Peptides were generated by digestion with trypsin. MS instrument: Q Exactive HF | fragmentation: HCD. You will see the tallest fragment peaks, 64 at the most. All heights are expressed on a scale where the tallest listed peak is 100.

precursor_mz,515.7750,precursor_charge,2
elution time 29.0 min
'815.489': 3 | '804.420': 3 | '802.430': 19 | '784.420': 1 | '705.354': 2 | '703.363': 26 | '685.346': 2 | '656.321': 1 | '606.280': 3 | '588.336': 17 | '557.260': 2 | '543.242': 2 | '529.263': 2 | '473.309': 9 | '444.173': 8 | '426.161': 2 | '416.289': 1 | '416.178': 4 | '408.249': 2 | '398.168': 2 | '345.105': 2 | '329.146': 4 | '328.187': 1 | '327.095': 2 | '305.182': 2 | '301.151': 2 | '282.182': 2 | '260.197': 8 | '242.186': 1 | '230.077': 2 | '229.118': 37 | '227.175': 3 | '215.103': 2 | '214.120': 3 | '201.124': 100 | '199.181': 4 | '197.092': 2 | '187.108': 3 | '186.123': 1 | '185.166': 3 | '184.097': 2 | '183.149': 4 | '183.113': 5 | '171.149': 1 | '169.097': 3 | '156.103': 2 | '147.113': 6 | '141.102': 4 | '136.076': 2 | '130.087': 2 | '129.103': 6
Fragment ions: y1-H2O = 129.103 | y1-NH3 = 130.087 | y1 = 147.113 | internal-VD-CO = 187.108 | a2 = 201.124 | internal-GGV = 214.120 | internal-VD = 215.103 | b2 = 229.118 | internal-N[Deamidated]GG = 230.077 | y2-H2O = 242.186 | y2 = 260.197 | b3 = 328.187 | internal-N[Deamidated]GGV = 329.146 | internal-DN[Deamidated]GG = 345.105 | y4 = 416.289 | y5 = 473.309 | y6 = 588.336 | y7-H2O = 685.346 | y7 = 703.363 | y8-H2O = 784.420 | y8 = 802.430
Peptide candidates:
1) DLVDN[Deamidated]GGVIK - high, 99%
Mods: deamidation on N5
Chemical formula: C44H75N11O17
Monoisotopic mass: 1029.5342 Da
Matched intensity: 76%
Backbone bonds with an ion: 7 of 9
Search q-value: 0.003
Order not shown by the fragments: D1-L2, G7-V8